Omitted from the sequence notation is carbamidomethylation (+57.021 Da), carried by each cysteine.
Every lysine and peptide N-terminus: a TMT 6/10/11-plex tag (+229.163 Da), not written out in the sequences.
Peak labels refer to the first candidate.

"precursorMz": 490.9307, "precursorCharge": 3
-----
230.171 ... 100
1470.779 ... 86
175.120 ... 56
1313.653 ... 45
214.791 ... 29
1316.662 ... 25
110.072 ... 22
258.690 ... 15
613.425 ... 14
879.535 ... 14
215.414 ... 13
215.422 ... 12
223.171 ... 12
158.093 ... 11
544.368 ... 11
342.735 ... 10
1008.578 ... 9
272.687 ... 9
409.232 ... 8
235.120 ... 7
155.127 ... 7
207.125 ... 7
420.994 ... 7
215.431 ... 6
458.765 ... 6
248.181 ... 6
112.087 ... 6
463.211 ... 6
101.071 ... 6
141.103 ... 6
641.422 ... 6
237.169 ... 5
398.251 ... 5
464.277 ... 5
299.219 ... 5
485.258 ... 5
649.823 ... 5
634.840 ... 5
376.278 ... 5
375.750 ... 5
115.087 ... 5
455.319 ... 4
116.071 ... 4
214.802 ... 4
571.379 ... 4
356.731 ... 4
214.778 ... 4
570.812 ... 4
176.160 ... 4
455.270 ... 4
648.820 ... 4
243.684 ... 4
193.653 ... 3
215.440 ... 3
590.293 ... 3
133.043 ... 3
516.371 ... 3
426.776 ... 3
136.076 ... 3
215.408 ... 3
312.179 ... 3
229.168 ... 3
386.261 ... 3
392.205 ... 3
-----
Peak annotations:
101.071 immonium Q
112.087 immonium R-NH3
133.043 immonium C(cam)
136.076 immonium Y
158.093 y1-NH3
175.120 y1
230.171 cleaved tag
375.750 b2^2
463.211 y3
485.258 precursor-NH3^3
879.535 b3
1008.578 b4
1470.779 precursor
Putative peptide: YKEECQR
Match probability: 85%
Also possible: something unlisted (15%)
Mods: only the fixed ones
Chemical formula: C57[13C]8H105N15[15N]2O19S
Monoisotopic mass: 1469.7702 Da
Share of listed intensity explained: 44%
Cleavages seen: 4 of 6
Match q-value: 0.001

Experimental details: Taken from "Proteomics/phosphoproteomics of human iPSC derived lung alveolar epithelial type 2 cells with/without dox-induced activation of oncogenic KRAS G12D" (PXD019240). Organism(s): Homo sapiens. Conditions of this sample: strain: iPSC line with NKX2-1 GFP and SFTPC tdTomato reporters; material: iPSC-derived alveolar epithelial type 2 cells; genotype: doxycycline-inducible KRAS G12D in AAVS1; extract: whole proteome; tmt mix: doxycycline vs vehicle. Protein digestion was performed with trypsin. The instrument used was Q Exactive HF-X. Processing: isotope clusters collapsed and converted to charge 1; other peaks left as measured.